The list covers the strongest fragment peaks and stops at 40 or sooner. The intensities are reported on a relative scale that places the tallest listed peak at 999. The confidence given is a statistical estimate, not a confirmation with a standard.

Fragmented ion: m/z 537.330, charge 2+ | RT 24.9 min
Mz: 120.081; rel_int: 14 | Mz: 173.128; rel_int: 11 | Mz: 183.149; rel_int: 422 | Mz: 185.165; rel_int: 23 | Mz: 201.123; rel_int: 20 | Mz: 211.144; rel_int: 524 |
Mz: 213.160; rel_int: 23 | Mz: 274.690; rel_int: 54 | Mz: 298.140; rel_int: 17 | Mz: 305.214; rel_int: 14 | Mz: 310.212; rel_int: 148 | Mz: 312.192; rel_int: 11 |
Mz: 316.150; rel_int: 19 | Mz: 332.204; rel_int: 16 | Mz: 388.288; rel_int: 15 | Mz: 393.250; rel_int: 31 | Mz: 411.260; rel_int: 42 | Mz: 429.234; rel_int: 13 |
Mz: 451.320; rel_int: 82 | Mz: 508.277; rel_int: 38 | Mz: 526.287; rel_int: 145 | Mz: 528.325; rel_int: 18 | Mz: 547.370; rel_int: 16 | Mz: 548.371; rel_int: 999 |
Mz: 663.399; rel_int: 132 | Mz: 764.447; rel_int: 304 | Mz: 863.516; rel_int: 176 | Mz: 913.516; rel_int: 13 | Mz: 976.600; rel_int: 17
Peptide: LPTVDPK(tmtpro) [70%]; or something unlisted [30%]
Measured neutral mass: 1072.645 Da
Marked peaks: y1 (451.320); y2 (548.371); y3 (663.399); y5 (863.516); b2 (211.144); b3 (312.192); b4 (411.260); b5 (526.287); b4-18 (393.250); b5-18 (508.277); a2 (183.149); parent-18^2 (528.325); int. TV-28 (173.128); int. TV (201.123); int. TVD-18 (298.140); int. TVD (316.150); tag ion (305.214)

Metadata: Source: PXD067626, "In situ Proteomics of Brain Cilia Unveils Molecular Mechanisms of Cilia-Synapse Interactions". The sample is from Mus musculus. Recorded for this sample: extract: streptavidin-enriched biotinylated proteins; fraction: fraction 4. Enzyme: trypsin. Fragmentation | HCD.